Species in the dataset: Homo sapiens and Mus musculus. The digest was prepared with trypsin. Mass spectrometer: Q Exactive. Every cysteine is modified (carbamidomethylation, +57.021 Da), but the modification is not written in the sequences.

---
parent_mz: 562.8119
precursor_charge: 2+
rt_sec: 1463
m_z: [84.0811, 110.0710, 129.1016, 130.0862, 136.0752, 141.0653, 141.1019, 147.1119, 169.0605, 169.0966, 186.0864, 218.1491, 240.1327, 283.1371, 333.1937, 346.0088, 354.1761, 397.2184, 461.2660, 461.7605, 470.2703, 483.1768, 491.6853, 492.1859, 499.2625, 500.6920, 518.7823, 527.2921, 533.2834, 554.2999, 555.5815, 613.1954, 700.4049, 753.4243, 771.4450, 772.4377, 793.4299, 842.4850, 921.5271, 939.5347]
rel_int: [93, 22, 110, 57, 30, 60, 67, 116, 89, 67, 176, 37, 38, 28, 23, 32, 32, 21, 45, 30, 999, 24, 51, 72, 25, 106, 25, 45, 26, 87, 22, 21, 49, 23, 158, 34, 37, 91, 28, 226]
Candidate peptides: {"ANPAAARAPSAK": 0.99}
Chemical formula: C47H81N17O15
Mass error: -0.5 ppm
Intensity explained: 81%
Backbone bonds with an ion: 7 of 11
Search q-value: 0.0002
From protein: Treacle protein (TCOF1, Q13428)
Location: 792-803
Organism: Homo sapiens
Precursor neutral mass: 1123.609 Da
Annotated peaks: imm K-NH3 at 84.0811, y1-H2O at 129.1016, y1-NH3 at 130.0862, internal-PA-CO at 141.1019, y1 at 147.1119, b2-NH3 at 169.0605, internal-PA at 169.0966, b2 at 186.0864, y2 at 218.1491, internal-PAA at 240.1327, b3 at 283.1371, b4 at 354.1761, y10-H2O++ at 461.2660, y10-NH3++ at 461.7605, y10++ at 470.2703, y11-NH3++ at 518.7823, y11++ at 527.2921, p-NH3++ at 554.2999, y7 at 700.4049, y8 at 771.4450, y9 at 842.4850, y10-H2O at 921.5271, y10 at 939.5347